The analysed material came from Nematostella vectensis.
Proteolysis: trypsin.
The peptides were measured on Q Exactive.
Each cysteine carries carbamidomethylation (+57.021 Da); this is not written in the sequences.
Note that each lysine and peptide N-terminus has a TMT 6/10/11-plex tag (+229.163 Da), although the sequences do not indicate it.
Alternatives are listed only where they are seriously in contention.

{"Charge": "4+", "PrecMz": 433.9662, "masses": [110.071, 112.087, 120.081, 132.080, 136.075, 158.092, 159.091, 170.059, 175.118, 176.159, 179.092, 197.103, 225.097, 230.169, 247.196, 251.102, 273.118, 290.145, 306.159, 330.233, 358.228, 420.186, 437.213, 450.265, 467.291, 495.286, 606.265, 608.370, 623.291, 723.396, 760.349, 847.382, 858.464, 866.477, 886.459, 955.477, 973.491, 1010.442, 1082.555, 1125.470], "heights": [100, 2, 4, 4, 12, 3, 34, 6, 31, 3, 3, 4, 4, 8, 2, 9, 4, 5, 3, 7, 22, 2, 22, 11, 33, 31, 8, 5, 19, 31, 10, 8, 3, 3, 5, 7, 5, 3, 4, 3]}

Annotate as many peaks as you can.
175.118 y1 | 290.145 y2 | 437.213 y3 | 623.291 y4 | 760.349 y5 | 847.382 y6 | 1010.442 y7 | 1125.470 y8 | 358.228 b1 | 495.286 b2 | 608.370 b3 | 723.396 b4 | 886.459 b5 | 973.491 b6 | 158.092 y1-NH3 | 273.118 y2-NH3 | 420.186 y3-NH3 | 606.265 y4-NH3 | 955.477 b6-H2O | 330.233 a1 | 467.291 a2 | 858.464 a5 | 197.103 int. SH-CO | 225.097 int. SH | 251.102 int. YS | 110.071 imm H | 112.087 imm R-NH3 | 120.081 imm F | 136.075 imm Y | 159.091 imm W | 230.169 whole tag

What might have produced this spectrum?
QHLDYSHWFDR (99%)

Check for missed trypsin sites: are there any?
No, none.

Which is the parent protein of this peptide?
AAA+ ATPase domain-containing protein (NEMVEDRAFT_v1g159788, A7RKK0), residues 2547 to 2557.